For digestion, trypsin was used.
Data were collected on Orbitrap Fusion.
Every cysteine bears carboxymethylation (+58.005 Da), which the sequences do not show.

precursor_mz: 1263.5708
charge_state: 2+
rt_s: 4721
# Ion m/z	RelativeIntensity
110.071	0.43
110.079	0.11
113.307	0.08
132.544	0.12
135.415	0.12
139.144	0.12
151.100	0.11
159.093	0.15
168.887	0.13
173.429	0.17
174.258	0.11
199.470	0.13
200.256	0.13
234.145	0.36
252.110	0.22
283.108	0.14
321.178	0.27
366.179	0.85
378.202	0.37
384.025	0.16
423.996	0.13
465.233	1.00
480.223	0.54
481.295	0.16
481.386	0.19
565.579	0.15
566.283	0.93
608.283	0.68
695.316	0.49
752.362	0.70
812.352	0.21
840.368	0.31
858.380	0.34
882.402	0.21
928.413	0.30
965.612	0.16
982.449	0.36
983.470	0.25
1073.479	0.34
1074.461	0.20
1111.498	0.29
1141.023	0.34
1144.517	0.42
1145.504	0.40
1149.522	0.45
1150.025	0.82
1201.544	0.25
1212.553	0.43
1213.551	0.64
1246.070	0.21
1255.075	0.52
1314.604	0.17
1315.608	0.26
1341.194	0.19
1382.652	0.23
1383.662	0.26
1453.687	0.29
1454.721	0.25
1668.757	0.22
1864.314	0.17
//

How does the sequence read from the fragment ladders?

The neutral mass of the precursor (m/z 1263.5708, 2+) is 2525.127 Da.

y ions read from the C-terminal end; the starting point is water plus a proton (19.018):
y2 234.145: +215.127 = possibly K + S (order not shown)
y3 321.178: +87.033 = S
y4 378.202: +57.024 = G
y5 465.233: +87.031 = S
y6 566.283: +101.050 = T
y7 752.362: +186.079 = W
y9 982.449: +230.087 = possibly E + T (order not shown)
y10 1111.498: +129.049 = E
y11 1212.553: +101.055 = T
y13 1382.652: +170.099 = possibly A + V, or G + L/I (order not shown)
y14 1453.687: +71.035 = A
Subtract the last y ion from the whole peptide (MH+): 1072.45 = an unresolved gap

b ions read from the N-terminal end; the starting point is a proton (1.007):
b? 366.179: +365.172 = an unresolved gap
b? 480.223: +114.044 = N
b? 608.283: +128.060 = Q
b? 695.316: +87.033 = S
b? 858.380: +163.064 = Y
b? 1073.479: +215.099 = possibly N + T, or Q + S (order not shown)
b? 1144.517: +71.038 = A
b? 1201.544: +57.027 = G

Between the cleavages of b 1201.544 and y 1212.553, by the precursor mass: 113.04 = L/I

Reading, N- to C-terminus: <gap 365.172>NQSY<gap 215.099>AGLTE<gap 230.087>WTSGS<gap 215.127> (unresolved stretches are given as masses). Any L could be I.

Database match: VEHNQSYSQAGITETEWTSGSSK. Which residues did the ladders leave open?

365.172 = VEH (calculated 365.170)
215.099 = SQ (calculated 215.091)
230.087 = TE (calculated 230.090)
215.127 = SK (calculated 215.127)
The peptide's calculated mass is 2525.131 Da.

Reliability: very strong
Ion assignments:
110.07,imm H
159.09,imm W
234.15,y2
252.11,internal-HN
321.18,y3
366.18,b3
378.20,y4
465.23,y5
480.22,b4
566.28,y6
608.28,b5
695.32,b6
752.36,y7
840.37,b7-H2O
858.38,b7
982.45,y9
1073.48,b9
1111.50,y10
1141.02,y21-NH3(2+)
1144.52,b10
1149.52,y21(2+)
1150.03,y21(2+) M+1
1201.54,b11
1212.55,y11
1213.55,y11 M+1
1255.08,precursor-NH3(2+)
1314.60,b12
1315.61,b12 M+1
1382.65,y13
1383.66,y13 M+1
1453.69,y14
1668.76,y16